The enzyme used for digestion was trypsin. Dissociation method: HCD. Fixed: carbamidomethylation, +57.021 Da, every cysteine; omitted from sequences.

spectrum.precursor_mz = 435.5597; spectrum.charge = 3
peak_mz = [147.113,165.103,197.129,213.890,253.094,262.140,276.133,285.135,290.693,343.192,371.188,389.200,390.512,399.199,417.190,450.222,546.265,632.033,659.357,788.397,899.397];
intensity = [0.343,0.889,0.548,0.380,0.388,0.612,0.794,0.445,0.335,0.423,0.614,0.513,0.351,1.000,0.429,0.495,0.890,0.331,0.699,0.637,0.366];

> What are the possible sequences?
FQIQEIFHDK
Assignment confidence: confident, 99%

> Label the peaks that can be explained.
147.11: y1
253.09: internal HD
262.14: y2
276.13: b2
285.14: internal FH
399.20: y3
450.22: y7-17(2+)
546.27: y4
659.36: y5
788.40: y6

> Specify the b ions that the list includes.
b2.

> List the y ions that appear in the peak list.
y1, y2, y3, y4, y5 and y6.

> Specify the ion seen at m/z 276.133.
The peak at m/z 276.133 belongs to b2, i.e. the first 2 residues (FQ), charge 1+.